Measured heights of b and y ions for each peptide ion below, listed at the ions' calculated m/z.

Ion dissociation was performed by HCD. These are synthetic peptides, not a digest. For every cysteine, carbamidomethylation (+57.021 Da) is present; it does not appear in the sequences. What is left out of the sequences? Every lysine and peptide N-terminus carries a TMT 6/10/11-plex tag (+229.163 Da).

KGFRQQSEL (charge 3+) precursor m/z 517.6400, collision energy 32
132.102,0.67 = y1
261.145,0.08 = y2
294.218,0.29 = b1^2+
322.728,0.08 = b2^2+
348.177,0.12 = y3
396.263,0.17 = b3^2+
538.342,0.42 = b5^2+
602.372,0.33 = b6^2+
645.888,0.38 = b7^2+
710.409,1.00 = b8^2+
964.485,0.29 = y8

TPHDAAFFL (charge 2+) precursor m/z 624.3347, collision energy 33
279.170,0.08 = y2
331.218,0.03 = b1
340.682,0.24 = b4^2+
376.200,0.59 = b5^2+
411.719,1.00 = b6^2+
485.253,0.15 = b7^2+
558.787,0.02 = b8^2+
565.330,0.02 = b3
680.357,0.03 = b4
751.394,0.02 = b5
822.431,0.06 = b6
969.499,0.03 = b7

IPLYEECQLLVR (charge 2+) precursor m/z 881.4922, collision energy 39
175.119,0.33 = y1
274.187,0.06 = y2
343.254,1.00 = b1
387.271,0.07 = y3
440.307,0.04 = b2
500.355,0.07 = y4
553.391,0.08 = b3
628.414,0.06 = y5
710.369,0.02 = y11^2+
716.454,0.10 = b4
788.445,0.20 = y6
845.497,0.10 = b5
917.487,0.16 = y7
974.540,0.06 = b6
1046.530,0.12 = y8
1134.570,0.02 = b7
1209.593,0.16 = y9
1262.629,0.04 = b8
1322.677,0.08 = y10
1419.730,0.67 = y11

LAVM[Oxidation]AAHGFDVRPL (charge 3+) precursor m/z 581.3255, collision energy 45
229.155,0.36 = y2
343.254,0.27 = b1
385.256,0.06 = y3
414.291,0.68 = b2
470.754,0.11 = y8^2+
484.324,1.00 = y4
506.272,0.01 = y9^2+
513.360,0.97 = b3
599.351,0.06 = y5
629.826,0.02 = b10^2+
660.395,0.25 = b4
731.432,0.12 = b5
746.420,0.08 = y6
802.469,0.06 = b6
803.441,0.43 = y7
940.500,0.12 = y8
1011.537,0.03 = y9
1082.574,0.02 = y10

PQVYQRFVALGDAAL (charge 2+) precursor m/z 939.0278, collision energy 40
132.102,0.12 = y1
203.139,0.09 = y2
455.282,0.73 = b2
554.350,0.73 = b3
574.824,0.11 = b7^2+
624.359,0.19 = b8^2+
659.877,0.14 = b9^2+
716.419,0.14 = b10^2+
717.413,0.46 = b4
744.930,0.11 = b11^2+
802.443,1.00 = b12^2+
837.962,0.14 = b13^2+
845.472,0.31 = b5
1032.584,0.10 = y10
1323.706,0.10 = y12